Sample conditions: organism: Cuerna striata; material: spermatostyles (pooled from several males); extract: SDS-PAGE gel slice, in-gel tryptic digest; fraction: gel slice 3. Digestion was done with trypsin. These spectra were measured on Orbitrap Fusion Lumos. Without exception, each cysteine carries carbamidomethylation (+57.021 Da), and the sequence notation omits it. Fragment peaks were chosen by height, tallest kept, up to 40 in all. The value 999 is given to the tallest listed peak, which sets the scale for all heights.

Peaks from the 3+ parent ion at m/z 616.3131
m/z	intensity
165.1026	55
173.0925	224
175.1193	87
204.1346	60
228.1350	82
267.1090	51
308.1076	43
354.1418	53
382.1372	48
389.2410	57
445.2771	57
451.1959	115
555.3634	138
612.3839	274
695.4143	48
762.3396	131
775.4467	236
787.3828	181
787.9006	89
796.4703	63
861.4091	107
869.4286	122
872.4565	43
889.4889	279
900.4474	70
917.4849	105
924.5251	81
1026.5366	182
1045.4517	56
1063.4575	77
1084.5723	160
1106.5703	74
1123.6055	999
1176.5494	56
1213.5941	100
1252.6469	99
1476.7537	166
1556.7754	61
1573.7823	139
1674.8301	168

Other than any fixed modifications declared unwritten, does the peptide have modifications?
Negative.

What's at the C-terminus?
Residue: arginine (R).

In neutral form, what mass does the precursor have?
1845.917 Da, calculated as (m/z − 1.00728) × 3.

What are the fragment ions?
175.1193 y1; 555.3634 y5; 612.3839 y6; 775.4467 y7; 889.4889 y8; 1026.5366 y9; 1123.6055 y10; 1252.6469 y11; 1476.7537 y13; 1573.7823 y14; 1674.8301 y15; 173.0925 b2; 872.4565 y8-NH3; 1106.5703 y10-NH3; 1556.7754 y14-NH3; 267.1090 HE internal; 354.1418 SHE internal; 451.1959 PSHE internal

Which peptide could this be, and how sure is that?
TATPSHEPHNYGPAVLR
How sure: 99%